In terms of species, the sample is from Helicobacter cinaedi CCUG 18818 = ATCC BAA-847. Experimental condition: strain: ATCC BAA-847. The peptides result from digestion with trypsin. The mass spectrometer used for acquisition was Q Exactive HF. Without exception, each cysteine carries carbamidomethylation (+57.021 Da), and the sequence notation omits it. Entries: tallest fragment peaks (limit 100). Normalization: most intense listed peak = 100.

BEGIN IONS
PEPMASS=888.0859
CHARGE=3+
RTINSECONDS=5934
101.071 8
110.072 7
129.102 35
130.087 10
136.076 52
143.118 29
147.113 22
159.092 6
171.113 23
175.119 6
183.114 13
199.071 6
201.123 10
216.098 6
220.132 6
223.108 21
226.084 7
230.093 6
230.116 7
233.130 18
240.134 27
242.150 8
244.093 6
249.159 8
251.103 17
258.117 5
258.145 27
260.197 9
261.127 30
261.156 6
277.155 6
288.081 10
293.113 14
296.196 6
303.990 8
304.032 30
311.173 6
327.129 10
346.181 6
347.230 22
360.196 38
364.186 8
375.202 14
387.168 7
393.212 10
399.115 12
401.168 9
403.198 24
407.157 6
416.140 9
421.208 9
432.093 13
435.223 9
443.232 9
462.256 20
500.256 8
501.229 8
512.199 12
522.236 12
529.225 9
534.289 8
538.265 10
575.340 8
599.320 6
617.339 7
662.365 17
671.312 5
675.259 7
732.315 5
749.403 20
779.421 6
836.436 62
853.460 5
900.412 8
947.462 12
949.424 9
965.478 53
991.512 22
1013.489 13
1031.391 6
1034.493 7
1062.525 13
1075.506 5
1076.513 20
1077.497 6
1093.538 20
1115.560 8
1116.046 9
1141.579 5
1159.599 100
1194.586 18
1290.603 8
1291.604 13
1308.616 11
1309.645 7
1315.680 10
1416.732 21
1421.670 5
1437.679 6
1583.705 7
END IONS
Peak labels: 147.113: y1+, 260.197: y2+, 347.230: y3+, 462.256: y4+, 575.340: y5+, 662.365: y6+, 749.403: y7+, 375.202: y7++, 836.436: y8+, 965.478: y9+, 1093.538: y10+, 1194.586: y11+, 1308.616: y12+, 1437.679: y13+, 171.113: b2+, 258.145: b3+, 421.208: b4+, 534.289: b5+, 949.424: b9+, 129.102: y1-H2O+, 130.087: y1-NH3+, 947.462: y9-H2O+, 1076.513: y10-NH3+, 538.265: y10-H2O++, 1291.604: y12-NH3+, 1583.705: y14-NH3+, 240.134: b3-H2O+, 403.198: b4-H2O+, 143.118: a2+, 393.212: a4+, 183.114: internal SL-H2O, 201.123: internal SL, 216.098: internal NT, 223.108: internal SY-CO, 226.084: internal EN-H2O, 230.116: internal TQ, 242.150: internal IQ, 244.093: internal EN, 249.159: internal YI-CO, 251.103: internal SY, 277.155: internal YI, 288.081: internal GDD, 293.113: internal YE, 364.186: internal SYI, 401.168: internal GDDI, 407.157: internal YEN, 416.140: internal QGDD, 101.071: immonium Q, 136.076: immonium Y
Proposed peptide: AVSYIQGDDIYENTQESSSLDSIK
Probability correct: 0.99
Close rivals: n/a
Formula: C113H176N28O46; Precursor mass error: +2.4 ppm; Intensity explained: 57%; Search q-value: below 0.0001; Protein's organism: Helicobacter cinaedi; Precursor neutral mass: 2661.236 Da; Order not shown by the fragments: A1-V2, Q6-D9, I10-Y11